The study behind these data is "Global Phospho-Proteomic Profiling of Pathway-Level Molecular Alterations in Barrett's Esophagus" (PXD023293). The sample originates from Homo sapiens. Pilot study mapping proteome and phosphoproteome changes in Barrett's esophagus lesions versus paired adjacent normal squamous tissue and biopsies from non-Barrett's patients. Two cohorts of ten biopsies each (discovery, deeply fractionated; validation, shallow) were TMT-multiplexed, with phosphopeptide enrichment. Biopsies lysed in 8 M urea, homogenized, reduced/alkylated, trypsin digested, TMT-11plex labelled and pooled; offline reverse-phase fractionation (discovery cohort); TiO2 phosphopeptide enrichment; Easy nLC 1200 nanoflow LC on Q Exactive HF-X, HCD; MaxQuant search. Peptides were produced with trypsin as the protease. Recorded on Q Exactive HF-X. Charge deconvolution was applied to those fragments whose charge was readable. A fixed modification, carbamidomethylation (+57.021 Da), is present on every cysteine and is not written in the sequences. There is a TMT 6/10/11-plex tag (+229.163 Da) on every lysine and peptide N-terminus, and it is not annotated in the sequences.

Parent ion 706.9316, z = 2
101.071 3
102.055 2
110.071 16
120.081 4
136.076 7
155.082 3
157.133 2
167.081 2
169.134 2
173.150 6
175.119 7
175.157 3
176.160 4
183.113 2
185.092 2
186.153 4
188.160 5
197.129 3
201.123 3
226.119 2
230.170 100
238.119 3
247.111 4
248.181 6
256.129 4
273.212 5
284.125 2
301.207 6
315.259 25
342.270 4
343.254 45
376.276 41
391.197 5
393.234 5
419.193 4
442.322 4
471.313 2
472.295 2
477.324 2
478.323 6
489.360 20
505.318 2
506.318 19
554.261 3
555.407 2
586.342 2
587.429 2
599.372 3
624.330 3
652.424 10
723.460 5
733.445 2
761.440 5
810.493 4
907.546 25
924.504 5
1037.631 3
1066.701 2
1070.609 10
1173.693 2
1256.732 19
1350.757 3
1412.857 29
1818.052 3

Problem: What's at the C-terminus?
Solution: Lysine, written K.

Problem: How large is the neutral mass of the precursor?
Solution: The expression (m/z − 1.00728) × 2 evaluates to 1411.849 Da.

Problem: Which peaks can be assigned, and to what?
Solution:
y1 +K 376.276
y2 +I 489.360
y3 +Y 652.424
y4 +A 723.460
y5 +S 810.493
y6 +P 907.546
y7 +Y 1070.609
b1 +I 343.254
b2 +Y 506.318
b5 +PSA 761.440
b6 +Y 924.504
a1 315.259
a2 478.323
a5 733.445
parent 1412.857
internal PS-18 167.081
internal PS 185.092
internal PSA-18 238.119
internal PSA 256.129
internal YPSA 419.193
immonium Y 136.076
whole tag 230.170

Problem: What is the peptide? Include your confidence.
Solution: IYPSAYIK
Match confidence: very high, 99%

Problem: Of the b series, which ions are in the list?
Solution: b1, b2, b5 and b6.

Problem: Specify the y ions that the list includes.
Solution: y1, y2, y3, y4, y5, y6 and y7.

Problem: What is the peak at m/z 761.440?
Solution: It is b5 at m/z 761.440: the first 5 residues (IYPSA), charge 1+.